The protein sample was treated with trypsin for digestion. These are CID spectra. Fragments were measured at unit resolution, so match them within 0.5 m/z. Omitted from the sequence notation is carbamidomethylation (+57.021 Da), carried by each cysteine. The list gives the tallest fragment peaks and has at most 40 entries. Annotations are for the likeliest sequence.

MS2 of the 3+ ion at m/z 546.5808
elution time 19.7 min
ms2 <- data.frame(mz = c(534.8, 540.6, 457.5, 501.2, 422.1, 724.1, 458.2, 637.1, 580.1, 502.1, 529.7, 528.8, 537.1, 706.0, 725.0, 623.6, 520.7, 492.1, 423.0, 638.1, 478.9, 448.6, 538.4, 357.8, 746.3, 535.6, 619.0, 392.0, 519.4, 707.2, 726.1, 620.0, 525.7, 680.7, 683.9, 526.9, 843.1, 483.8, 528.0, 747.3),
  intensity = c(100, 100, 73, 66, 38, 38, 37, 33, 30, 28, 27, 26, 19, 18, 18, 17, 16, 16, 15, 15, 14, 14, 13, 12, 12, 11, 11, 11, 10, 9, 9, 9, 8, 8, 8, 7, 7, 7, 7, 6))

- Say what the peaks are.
  357.8 b7(2+) | 392.0 y3 | 422.1 b8(2+) | 448.6 b9-18(2+) | 457.5 b9(2+) | 478.9 y4 | 492.1 b5-18 or b10-18(2+) | 501.2 b10(2+) | 520.7 b11-18(2+) | 526.9 y10-18(2+) | 529.7 b11(2+) | 540.6 p-18(3+) | 580.1 y5 | 623.6 b13(2+) | 637.1 y6 | 638.1 y6 M+1 | 680.7 b14(2+) | 706.0 y7-18 | 707.2 y7-18 M+1 | 724.1 y7 | 725.0 y7 M+1 | 746.3 b15(2+) | 843.1 b8

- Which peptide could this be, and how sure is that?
  - HISTAGM(ox)EASGTSNMK (prob. 0.99)